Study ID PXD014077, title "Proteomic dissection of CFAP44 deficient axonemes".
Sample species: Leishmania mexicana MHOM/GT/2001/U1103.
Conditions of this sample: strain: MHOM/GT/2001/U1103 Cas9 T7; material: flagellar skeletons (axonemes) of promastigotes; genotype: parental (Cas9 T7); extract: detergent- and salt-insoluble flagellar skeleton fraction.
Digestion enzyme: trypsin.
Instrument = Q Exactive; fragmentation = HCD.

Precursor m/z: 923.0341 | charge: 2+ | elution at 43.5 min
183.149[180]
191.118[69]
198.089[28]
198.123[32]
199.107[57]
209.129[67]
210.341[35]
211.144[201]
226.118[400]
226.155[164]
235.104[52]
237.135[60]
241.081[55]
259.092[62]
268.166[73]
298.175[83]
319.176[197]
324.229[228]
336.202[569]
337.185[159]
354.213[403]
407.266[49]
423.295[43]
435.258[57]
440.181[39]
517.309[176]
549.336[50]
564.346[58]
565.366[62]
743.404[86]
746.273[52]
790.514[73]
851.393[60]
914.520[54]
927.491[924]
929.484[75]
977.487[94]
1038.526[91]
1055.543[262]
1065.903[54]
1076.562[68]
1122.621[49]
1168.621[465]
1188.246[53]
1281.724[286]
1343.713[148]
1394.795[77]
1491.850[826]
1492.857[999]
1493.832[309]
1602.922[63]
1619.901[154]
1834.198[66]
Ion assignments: 183.15: internal PI-CO, 198.12: internal PQ-CO, 209.13: b2-NH3, 211.14: internal PI, 226.12: internal PQ, 226.16: b2, 324.23: internal PII, 336.20: b3-H2O, 337.19: b3-NH3, 354.21: b3, 517.31: y4, 549.34: internal PQPII, 564.35: b5, 565.37: internal PIILQ, 743.40: y6, 790.51: b7, 914.52: prec-NH3++, 927.49: y8, 1038.53: y9-NH3, 1055.54: y9, 1168.62: y10, 1281.72: y11, 1394.80: y12, 1491.85: y13, 1492.86: y13 isotope, 1619.90: y14
Best candidate: KPQPIILQPSPEQTLR, probability 80% or PKQPIILQPSPEQTLR, probability 15%